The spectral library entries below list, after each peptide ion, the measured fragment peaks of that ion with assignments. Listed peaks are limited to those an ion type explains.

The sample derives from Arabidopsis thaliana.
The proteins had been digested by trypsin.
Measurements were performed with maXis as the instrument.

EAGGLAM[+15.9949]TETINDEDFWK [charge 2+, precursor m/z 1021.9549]
333.190 46 y2
410.205 27 b5-H2O
480.256 34 y3
481.243 62 b6-H2O
499.253 36 b6
595.287 31 y4
839.352 100 y6
858.366 32 b9-H2O
921.914 66 y16 2+
953.405 57 y7
1012.951 55 precursor-H2O 2+
1167.528 47 y9
1397.622 85 y11
1615.693 77 y13
Posterior probability: 99%

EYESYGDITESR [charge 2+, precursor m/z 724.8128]
251.103 10 int. SY
262.152 7 y2
265.118 26 a2
275.103 14 b2-H2O
293.111 5 b2
391.194 9 y3
404.144 23 b3-H2O
423.152 9 int. SYGD
491.178 10 b4-H2O
492.247 7 y4
605.325 28 y5
720.354 16 y6
777.372 100 y7
940.439 44 y8
1027.473 46 y9
1156.506 33 y10
Posterior probability: 99%

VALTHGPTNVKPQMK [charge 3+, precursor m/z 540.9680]
226.116 9 int. PQ
352.199 7 int. LTH
389.187 9 y3-NH3
422.734 10 y7 2+
446.571 9 y12 3+
485.254 15 y4-H2O
486.241 10 y4-NH3
503.265 100 y4
522.293 13 b5
534.966 9 precursor-H2O 3+
550.300 8 y10 2+
579.319 12 b6
618.829 49 y11 2+
631.362 26 y5
660.349 8 y12-H2O 2+
669.356 21 y12 2+
725.897 10 y13 2+
761.416 32 y14 2+
891.467 15 b9
945.516 7 y8
990.530 9 b10
1042.576 9 y9
1099.581 9 y10
Posterior probability: 99%